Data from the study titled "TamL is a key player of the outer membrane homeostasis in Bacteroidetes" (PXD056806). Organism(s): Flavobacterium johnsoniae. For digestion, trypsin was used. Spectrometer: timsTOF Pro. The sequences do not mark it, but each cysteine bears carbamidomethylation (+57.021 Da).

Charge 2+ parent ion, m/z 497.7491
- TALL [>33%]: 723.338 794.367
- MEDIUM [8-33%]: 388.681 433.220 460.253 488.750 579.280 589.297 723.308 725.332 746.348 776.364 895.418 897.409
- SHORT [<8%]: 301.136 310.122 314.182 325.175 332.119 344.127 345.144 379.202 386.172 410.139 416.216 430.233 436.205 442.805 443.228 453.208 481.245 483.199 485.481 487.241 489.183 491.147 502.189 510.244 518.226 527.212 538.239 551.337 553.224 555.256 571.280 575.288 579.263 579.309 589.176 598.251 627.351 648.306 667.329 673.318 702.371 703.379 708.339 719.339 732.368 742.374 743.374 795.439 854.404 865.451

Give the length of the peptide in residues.
10 residues long.

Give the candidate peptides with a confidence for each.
{"VTAGSAEMTK": "very high, 99%"}

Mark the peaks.
379.202 y_3 +MTK, 579.280 y_5 +AE, 723.338 y_7 +GS, 794.367 y_8 +A, 895.418 y_9 +T, 416.216 b_5, 487.241 b_6 +A, 648.306 y_6-H2O, 776.364 y_8-H2O, 388.681 y_8-H2O(2+), 488.750 p-H2O(2+)

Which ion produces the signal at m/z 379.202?
m/z 379.202 is identified as y_3, representing the last 3 residues (MTK), charge 1+.

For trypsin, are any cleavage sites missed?
No, none.

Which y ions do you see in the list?
y3, y5, y7, y8 and y9.